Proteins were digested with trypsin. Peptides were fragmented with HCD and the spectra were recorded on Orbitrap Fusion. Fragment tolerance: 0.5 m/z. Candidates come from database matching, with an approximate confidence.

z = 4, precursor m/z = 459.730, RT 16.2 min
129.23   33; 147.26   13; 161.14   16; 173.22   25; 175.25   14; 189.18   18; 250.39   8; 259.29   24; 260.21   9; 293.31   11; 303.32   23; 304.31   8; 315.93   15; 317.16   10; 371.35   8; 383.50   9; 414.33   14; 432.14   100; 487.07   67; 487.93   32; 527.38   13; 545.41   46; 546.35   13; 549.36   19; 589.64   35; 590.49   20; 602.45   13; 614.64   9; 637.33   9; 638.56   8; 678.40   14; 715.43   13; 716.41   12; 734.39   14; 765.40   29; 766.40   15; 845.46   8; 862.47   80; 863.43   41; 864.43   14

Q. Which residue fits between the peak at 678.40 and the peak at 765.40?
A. A gap of 87.00 fits serine (S), residue mass 87.03.

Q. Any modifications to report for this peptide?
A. The answer is no.

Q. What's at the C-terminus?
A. Residue: lysine (K).

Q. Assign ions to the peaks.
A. 129.23 y1-H2O | 147.26 y1 | 175.25 b2 | 303.32 y2 | 383.50 y6^2 | 414.33 b4-H2O | 432.14 b4 or y7^2 | 527.38 b5-H2O or b10-H2O^2 | 545.41 b5 | 546.35 b5 isotope | 549.36 y4 | 589.64 y10^2 | 637.33 y11-H2O^2 | 678.40 y5 | 715.43 b7 | 765.40 y6 | 766.40 y6 isotope | 862.47 y7 | 863.43 y7 isotope

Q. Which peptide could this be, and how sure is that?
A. SSKEILGMQPSEMDRK
How sure: confident